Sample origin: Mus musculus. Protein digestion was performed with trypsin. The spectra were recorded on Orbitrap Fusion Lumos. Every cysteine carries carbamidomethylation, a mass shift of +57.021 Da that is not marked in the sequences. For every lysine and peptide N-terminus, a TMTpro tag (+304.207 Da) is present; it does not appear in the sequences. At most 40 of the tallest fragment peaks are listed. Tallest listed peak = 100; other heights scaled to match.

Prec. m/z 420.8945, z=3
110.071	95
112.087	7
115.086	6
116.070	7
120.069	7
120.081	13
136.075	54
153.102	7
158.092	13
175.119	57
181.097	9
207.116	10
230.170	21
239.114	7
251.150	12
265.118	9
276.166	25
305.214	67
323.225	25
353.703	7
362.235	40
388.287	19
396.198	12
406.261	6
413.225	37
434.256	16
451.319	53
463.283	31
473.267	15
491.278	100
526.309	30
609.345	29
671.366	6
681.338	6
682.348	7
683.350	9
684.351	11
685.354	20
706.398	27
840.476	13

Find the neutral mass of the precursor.
(m/z − 1.00728) × 3 = 1259.662 Da.

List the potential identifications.
GEPM[Oxidation]LHTR
Probability correct: 0.99
Could also be: -

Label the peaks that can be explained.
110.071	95 [imm H]
112.087	7 [imm R-NH3]
115.086	6 [?]
116.070	7 [?]
120.069	7 [?]
120.081	13 [?]
136.075	54 [?]
153.102	7 [?]
158.092	13 [y1-NH3]
175.119	57 [y1]
181.097	9 [?]
207.116	10 [y3^2]
230.170	21 [?]
239.114	7 [int(HT)]
251.150	12 [int(LH)]
265.118	9 [?]
276.166	25 [y2]
305.214	67 [whole tag]
323.225	25 [?]
353.703	7 [?]
362.235	40 [b1]
388.287	19 [?]
396.198	12 [y3-NH3]
406.261	6 [?]
413.225	37 [y3]
434.256	16 [?]
451.319	53 [?]
463.283	31 [a2]
473.267	15 [b2-H2O]
491.278	100 [b2]
526.309	30 [y4]
609.345	29 [y5-CH4SO]
671.366	6 [b4-CH4SO]
681.338	6 [?]
682.348	7 [?]
683.350	9 [?]
684.351	11 [?]
685.354	20 [?]
706.398	27 [y6-CH4SO]
840.476	13 [?]